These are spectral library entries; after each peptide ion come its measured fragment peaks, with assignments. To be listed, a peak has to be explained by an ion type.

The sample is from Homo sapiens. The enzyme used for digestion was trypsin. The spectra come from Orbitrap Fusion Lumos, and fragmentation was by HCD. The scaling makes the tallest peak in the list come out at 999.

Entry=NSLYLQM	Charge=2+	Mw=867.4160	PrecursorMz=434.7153
150.058	999 [y1]
315.166	933 [b3]
478.229	458 [b4]
261.090	455 [y2-NH3]
297.155	283 [b3-H2O]
202.082	269 [b2]
136.076	267 [immonium Y]
260.106	213 [y2-H2O]
249.160	196 [internal LY-CO]
591.312	192 [b5]
104.053	148 [immonium M]
101.071	147 [immonium Q]
174.087	145 [a2]
277.154	137 [internal LY]
287.171	130 [a3]
278.116	115 [y2]
573.302	106 [b5-H2O]
298.139	92 [b3-NH3]
242.150	85 [internal LQ]
374.172	80 [y3-NH3]
461.203	66 [b4-NH3]
563.318	66 [a5]
391.199	62 [y3]
460.217	56 [b4-H2O]
702.346	52 [b6-NH3]
$$$$
ID confidence: 99%